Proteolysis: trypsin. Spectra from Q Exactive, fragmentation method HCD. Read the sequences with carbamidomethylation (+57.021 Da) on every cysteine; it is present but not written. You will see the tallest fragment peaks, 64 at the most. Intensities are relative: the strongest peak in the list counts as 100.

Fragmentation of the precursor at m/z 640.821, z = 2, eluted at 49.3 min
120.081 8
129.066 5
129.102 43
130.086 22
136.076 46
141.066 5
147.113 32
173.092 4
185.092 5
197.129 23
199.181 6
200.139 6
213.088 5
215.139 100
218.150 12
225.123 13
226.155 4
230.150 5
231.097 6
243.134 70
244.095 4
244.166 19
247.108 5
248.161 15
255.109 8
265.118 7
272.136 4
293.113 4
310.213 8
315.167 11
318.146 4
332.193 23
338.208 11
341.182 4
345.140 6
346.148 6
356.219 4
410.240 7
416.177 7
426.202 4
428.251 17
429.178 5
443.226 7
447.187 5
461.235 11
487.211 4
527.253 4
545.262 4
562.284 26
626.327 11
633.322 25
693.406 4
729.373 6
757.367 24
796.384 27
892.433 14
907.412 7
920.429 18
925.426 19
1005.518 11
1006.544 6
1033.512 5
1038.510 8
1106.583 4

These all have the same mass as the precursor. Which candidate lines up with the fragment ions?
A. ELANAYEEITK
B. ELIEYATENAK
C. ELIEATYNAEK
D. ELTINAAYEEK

(B)

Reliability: very high
Matched peaks:
  147.113 y1
  218.150 y2
  332.193 y3
  461.235 y4
  562.284 y5
  633.322 y6
  796.384 y7
  925.426 y8
  1038.510 y9
  243.134 b2
  356.219 b3
  129.102 y1-H2O
  130.086 y1-NH3
  200.139 y2-H2O
  315.167 y3-NH3
  443.226 y4-H2O
  545.262 y5-NH3
  907.412 y8-H2O
  225.123 b2-H2O
  338.208 b3-H2O
  215.139 a2
  173.092 int AT
  213.088 int TE-H2O
  231.097 int TE
  244.095 int EN
  265.118 int EY-CO
  293.113 int EY
  345.140 int TEN
  416.177 int ATEN
  136.076 immonium Y
Probable co-eluting peptide: DRPSAVMYLTK/2 at m/z 640.84, with y2 248.161, b2 272.136, b6 626.327, b7 757.367, b8 920.429, b9 1033.512